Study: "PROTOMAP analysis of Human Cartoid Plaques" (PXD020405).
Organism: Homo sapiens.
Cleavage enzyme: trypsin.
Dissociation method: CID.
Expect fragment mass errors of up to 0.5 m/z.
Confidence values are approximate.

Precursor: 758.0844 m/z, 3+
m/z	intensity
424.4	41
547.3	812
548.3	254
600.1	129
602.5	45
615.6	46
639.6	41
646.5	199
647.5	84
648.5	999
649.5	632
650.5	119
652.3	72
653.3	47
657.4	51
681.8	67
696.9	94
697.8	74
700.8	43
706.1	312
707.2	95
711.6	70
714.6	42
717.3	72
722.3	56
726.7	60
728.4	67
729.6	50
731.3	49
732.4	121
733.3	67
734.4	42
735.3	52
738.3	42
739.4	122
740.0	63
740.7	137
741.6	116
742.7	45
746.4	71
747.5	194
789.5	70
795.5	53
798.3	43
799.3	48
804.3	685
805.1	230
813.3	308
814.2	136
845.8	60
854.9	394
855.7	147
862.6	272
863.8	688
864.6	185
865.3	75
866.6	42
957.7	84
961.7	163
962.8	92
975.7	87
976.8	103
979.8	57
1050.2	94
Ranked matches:
1. TEC(pam)IKPVVQEVLTITPFQR: very weak, 35%
Labelled peaks: 547.3 = y4+, 648.5 = y5+, 862.6 = y7+, 975.7 = y8+, 602.5 = y10++, 646.5 = b5+, 600.1 = b10++, 706.1 = b12++, 813.3 = b14++, 863.8 = b15++, 957.7 = y8-H2O+, 747.5 = b13-H2O++, 804.3 = b14-H2O++, 854.9 = b15-H2O++, 976.8 = b17-H2O++, 548.3 = y4+ isotope, 647.5 = b5+ isotope